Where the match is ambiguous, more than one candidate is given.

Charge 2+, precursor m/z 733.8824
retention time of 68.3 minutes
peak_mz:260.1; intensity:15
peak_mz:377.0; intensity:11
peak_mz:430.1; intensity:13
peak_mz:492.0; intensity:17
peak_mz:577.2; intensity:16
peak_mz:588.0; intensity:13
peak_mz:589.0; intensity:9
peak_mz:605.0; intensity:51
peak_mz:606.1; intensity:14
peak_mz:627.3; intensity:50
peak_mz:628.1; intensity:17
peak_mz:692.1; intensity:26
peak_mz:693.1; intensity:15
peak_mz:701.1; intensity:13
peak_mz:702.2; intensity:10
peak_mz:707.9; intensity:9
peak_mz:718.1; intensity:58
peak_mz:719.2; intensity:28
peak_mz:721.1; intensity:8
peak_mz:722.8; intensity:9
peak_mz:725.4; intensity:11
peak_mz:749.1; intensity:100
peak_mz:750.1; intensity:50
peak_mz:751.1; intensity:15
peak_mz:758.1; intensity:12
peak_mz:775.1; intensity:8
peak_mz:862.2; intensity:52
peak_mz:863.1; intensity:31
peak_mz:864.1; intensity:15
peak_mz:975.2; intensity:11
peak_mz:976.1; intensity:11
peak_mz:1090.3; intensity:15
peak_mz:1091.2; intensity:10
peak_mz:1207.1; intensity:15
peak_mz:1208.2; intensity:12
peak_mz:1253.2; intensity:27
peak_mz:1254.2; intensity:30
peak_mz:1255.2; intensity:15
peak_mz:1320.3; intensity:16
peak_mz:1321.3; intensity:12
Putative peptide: NVYDIIGDM(ox)GLLK
Probability correct: 99%
Calculated mass: 1465.7487 Da | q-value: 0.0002 | Stretches of unproven order: N1-V2, G10-L11
Ion assignments:
- y2+, 260.1
- b3+, 377.0
- y4+, 430.1
- b4+, 492.0
- y5+, 577.2
- b5-NH3+, 588.0
- b5+, 605.0
- b5+ M+1, 606.1
- y11++, 627.3
- y6+, 692.1
- y6+ M+1, 693.1
- b6-NH3+, 701.1
- b6+, 718.1
- b6+ M+1, 719.2
- y7+, 749.1
- y7+ M+1, 750.1
- b7-NH3+, 758.1
- b7+, 775.1
- y8+, 862.2
- y8+ M+1, 863.1
- y9+, 975.2
- y10+, 1090.3
- y10+ M+1, 1091.2
- b12+, 1320.3
- b12+ M+1, 1321.3

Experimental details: Digested with trypsin. The method of fragmentation was CID. Fragment m/z values are accurate only to about 0.5.